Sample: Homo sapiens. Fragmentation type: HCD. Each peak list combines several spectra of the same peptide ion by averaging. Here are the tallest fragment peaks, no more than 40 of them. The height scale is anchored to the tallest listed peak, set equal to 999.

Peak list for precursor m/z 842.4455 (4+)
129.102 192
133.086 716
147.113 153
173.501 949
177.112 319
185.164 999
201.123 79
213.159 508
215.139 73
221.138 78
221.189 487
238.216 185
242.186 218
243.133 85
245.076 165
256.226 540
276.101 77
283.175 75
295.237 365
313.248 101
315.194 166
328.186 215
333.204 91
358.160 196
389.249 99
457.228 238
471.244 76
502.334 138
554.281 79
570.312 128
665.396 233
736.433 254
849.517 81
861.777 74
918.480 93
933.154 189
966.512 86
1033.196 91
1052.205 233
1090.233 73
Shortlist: {"VLDELTLTKADLEM(ox)QIESLTEELAYLKKN": "90%"}
Share of listed intensity explained: 41%
Protein: Keratin, type I cytoskeletal 10 (KRT10, P13645)
Location: 258-286
Residues the ladder does not order: V1-L2, T6-L7, T8-E22, K27-N29
Assigned peaks:
129.102 192 unassigned
133.086 716 unassigned
147.113 153 unassigned
173.501 949 unassigned
177.112 319 unassigned
185.164 999 a2
201.123 79 unassigned
213.159 508 b2
215.139 73 unassigned
221.138 78 unassigned
221.189 487 unassigned
238.216 185 unassigned
242.186 218 unassigned
243.133 85 unassigned
245.076 165 unassigned
256.226 540 unassigned
276.101 77 unassigned
283.175 75 unassigned
295.237 365 unassigned
313.248 101 unassigned
315.194 166 unassigned
328.186 215 b3
333.204 91 y5^2
358.160 196 internal LDE
389.249 99 y3
457.228 238 b4
471.244 76 internal LDEL
502.334 138 y4
554.281 79 unassigned
570.312 128 b5
665.396 233 y5
736.433 254 y6
849.517 81 y7
861.777 74 y22^3
918.480 93 unassigned
933.154 189 y24^3
966.512 86 unassigned
1033.196 91 unassigned
1052.205 233 y27^3
1090.233 73 unassigned